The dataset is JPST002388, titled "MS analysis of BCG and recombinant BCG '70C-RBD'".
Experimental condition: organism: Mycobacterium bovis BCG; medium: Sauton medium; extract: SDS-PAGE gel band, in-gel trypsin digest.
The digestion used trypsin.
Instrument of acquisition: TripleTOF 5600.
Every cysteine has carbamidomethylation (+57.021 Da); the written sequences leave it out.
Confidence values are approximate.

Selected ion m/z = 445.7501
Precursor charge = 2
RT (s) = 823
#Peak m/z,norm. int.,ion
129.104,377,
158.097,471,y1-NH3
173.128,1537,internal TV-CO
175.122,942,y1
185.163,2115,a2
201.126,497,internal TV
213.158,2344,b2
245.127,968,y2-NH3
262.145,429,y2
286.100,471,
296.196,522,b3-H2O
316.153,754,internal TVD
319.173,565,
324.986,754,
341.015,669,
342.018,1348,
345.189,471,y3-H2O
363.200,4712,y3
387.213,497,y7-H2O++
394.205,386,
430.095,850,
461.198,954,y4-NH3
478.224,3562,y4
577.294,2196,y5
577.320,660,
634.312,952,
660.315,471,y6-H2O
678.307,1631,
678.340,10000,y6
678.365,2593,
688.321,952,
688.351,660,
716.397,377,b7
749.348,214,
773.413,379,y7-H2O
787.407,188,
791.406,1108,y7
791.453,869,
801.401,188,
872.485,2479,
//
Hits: {"VLTVDTSR": 0.99}
Modified residues: none; Formula: C37H67N11O14; Monoisotopic mass: 889.4869 Da; Mass error: -1.4 ppm; Cleavages seen: 7 of 7; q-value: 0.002; Measured neutral mass: 889.486 Da; Order taken from the database: none